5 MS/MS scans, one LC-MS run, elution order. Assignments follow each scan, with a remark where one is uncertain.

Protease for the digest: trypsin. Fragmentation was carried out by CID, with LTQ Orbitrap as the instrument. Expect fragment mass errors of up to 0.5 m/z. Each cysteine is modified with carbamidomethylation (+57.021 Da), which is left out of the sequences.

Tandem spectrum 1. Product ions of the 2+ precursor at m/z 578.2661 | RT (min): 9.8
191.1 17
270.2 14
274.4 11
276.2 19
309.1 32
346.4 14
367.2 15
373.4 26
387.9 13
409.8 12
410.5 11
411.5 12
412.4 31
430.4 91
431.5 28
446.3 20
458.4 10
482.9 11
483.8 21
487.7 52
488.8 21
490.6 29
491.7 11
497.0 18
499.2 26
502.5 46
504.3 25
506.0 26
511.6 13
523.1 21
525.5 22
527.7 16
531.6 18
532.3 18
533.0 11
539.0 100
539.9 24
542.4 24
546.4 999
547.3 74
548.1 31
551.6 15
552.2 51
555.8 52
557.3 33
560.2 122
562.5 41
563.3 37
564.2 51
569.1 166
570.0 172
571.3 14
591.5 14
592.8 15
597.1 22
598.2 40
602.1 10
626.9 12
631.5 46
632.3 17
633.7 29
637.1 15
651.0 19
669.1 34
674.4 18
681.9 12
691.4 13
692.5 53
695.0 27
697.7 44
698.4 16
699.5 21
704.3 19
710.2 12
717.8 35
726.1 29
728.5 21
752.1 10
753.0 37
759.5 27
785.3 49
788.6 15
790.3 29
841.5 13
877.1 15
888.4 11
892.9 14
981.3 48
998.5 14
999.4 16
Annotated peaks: no assignments
Likeliest peptide: no confident match
Neutral mass: 1154.518 Da

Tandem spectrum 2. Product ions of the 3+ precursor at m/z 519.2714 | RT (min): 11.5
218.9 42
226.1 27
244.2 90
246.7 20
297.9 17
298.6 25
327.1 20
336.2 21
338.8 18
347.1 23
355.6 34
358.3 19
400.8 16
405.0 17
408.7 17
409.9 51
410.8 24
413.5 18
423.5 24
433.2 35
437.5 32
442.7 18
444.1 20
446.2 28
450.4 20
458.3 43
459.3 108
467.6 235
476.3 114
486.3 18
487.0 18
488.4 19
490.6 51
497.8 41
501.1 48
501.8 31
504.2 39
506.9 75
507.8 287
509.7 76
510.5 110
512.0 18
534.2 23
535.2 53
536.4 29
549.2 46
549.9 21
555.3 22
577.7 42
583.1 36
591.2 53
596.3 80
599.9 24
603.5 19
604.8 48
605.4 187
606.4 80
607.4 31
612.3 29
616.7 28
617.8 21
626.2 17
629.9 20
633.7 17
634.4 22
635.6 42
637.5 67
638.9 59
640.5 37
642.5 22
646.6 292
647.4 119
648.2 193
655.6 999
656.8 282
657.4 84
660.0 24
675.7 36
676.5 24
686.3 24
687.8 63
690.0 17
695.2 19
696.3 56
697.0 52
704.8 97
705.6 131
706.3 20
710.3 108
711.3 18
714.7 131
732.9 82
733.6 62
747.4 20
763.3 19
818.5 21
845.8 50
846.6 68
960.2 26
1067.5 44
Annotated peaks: y(3) = 347.1; y(9)(2+) = 555.3; y(11)(2+) = 655.6; y(12)(2+) = 704.8; b(10)(2+) = 605.4; b(12)(2+) = 705.6
Likeliest peptide: FVEAM[Oxidation]AERMKSIK (confidence 0.80)
Neutral mass: 1554.792 Da

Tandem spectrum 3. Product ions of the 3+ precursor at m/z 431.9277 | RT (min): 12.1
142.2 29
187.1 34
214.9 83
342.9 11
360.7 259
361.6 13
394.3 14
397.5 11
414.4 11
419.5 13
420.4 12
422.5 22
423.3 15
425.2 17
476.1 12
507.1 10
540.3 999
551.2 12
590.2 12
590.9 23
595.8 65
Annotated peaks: y(9)(2+) = 540.3; y(9)(3+) = 360.7; y(10)(2+) = 590.9; b(2) = 214.9; a(2) = 187.1
Likeliest peptide: LTGVQHIELKR (confidence 0.60)
Neutral mass: 1292.761 Da

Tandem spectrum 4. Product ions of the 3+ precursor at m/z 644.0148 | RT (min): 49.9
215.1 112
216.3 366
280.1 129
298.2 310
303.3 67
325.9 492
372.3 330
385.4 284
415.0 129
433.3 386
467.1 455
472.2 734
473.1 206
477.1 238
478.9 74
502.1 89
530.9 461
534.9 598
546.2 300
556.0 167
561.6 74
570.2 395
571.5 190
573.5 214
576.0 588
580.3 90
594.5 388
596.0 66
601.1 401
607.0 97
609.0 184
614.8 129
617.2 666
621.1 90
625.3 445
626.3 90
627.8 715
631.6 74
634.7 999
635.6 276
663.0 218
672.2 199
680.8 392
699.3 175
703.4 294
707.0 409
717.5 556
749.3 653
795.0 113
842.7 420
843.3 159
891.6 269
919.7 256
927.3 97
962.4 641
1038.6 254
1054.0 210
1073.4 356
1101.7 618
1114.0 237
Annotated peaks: y(10)(2+) = 546.2; y(11)(2+) = 594.5; b(6) = 672.2; b(7)(2+) = 372.3; b(9) = 927.3; b(11)(2+) = 570.2; b(12)(2+) = 627.8; b(13)(2+) = 663.0; b(11)-18(2+) = 561.6; a(2) = 216.3
Likeliest peptide: RSTGRNAPSVINAAFNVR (confidence 0.25)
Neutral mass: 1929.023 Da

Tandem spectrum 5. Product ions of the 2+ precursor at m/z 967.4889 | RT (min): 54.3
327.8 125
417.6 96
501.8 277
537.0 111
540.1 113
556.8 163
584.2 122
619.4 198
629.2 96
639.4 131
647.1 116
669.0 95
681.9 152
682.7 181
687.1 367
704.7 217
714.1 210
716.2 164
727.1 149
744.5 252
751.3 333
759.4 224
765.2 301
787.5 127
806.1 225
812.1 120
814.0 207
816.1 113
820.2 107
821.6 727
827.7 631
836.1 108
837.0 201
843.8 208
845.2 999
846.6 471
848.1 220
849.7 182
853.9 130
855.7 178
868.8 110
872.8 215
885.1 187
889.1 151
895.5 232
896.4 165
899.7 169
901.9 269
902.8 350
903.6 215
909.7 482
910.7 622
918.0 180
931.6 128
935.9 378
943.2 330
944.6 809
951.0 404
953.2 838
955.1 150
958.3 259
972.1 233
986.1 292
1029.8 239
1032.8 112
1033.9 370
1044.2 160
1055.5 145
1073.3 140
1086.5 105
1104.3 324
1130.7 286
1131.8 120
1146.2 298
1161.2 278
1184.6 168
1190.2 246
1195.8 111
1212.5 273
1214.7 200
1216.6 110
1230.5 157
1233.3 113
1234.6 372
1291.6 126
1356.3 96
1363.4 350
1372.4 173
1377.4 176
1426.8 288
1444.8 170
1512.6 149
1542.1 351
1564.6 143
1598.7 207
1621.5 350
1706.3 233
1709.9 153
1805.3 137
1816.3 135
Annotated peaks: no assignments
Likeliest peptide: no peptide assigned
Neutral mass: 1932.963 Da